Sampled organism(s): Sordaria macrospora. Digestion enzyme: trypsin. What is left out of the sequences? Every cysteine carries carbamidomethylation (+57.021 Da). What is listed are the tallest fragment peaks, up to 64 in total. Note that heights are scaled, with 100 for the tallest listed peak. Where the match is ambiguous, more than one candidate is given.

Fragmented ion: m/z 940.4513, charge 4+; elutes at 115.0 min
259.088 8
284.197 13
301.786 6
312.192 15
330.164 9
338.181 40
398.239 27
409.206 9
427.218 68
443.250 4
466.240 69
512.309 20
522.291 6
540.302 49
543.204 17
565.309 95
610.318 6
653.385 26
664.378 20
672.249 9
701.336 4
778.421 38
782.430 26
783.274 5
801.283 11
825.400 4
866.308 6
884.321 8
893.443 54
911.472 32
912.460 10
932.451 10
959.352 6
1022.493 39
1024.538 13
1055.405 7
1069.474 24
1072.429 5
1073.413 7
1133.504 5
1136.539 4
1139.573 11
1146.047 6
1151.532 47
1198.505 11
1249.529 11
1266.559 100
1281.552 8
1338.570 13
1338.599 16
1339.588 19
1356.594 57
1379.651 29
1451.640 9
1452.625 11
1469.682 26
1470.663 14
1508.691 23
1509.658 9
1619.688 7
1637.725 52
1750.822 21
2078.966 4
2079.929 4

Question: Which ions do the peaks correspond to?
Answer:
338.181: y2 +YR
466.240: y3 +Q
565.309: y4 +V
664.378: y5 +V
778.421: y6 +N
893.443: y7 +D
1022.493: y8 +E
1151.532: y9 +E
1266.559: y10 +D
1379.651: y11 +L
1508.691: y12 +E
1637.725: y13 +E
1750.822: y14 +I
932.451: y15 2+ +I
284.197: b3 +VIA
398.239: b4 +N
610.318: b6 +PD
825.400: b9 +GGT
1069.474: b11 +DE
1356.594: b14 +ETG
1469.682: b15 +L
1249.529: y10-NH3
1136.539: y19-H2O 2+
1281.552: b13-H2O
1338.570: b14-H2O
312.192: internal PIT
330.164: internal ITD
427.218: internal PITD
443.250: internal ITDI
540.302: internal PITDI
543.204: internal PDGGTD
653.385: internal PITDII

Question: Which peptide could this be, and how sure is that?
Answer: VIANPDGGTDEETGLPITDIIEELDEEDNVVQYR [0.99]

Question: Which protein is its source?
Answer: DUF3835 domain-containing protein (SMACR_05774, A0A8S8ZNG6), residues 125 to 158.

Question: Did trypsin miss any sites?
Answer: There are none.

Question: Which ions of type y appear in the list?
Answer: y2, y3, y4, y5, y6, y7, y8, y9, y10, y11, y12, y13, y14 and y15.

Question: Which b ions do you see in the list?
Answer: b3, b4, b6, b9, b11, b14 and b15.